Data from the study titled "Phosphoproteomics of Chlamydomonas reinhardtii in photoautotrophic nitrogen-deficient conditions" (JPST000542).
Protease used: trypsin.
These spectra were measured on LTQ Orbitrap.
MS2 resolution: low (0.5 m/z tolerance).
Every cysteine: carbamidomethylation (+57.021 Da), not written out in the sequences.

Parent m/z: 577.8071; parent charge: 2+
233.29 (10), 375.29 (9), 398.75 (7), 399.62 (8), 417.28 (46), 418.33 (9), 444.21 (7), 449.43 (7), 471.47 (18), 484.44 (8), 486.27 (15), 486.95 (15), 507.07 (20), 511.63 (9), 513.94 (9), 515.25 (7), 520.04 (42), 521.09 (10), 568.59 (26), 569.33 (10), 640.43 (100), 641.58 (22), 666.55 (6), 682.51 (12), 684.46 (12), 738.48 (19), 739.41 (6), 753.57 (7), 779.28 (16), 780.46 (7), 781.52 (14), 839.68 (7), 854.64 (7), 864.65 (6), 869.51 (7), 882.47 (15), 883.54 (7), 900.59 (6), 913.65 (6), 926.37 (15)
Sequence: LFRPVS[+79.9663]VTR
Confidence: very high, 98%
Modified residues: phosphorylation on S6
Formula: C49H84N15O15P
Precursor mass error: -1.1 ppm
Intensity explained: 48%
Cleavages seen: 2 of 8
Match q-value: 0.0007
Matched peaks:
ion	m/z
a(2)+	233.29
y(3)+	375.29
y(7)-H3PO4++	398.75
b(3)+	417.28
b(3)+ iso1	418.33
y(4)-H3PO4+	444.21
y(6)-H3PO4+	640.43
y(6)-H3PO4+ iso1	641.58
b(6)-H3PO4+	682.51
y(6)+	738.48
y(6)+ iso1	739.41
b(7)-H3PO4+	781.52
b(8)-H3PO4+	882.47
b(8)-H3PO4+ iso1	883.54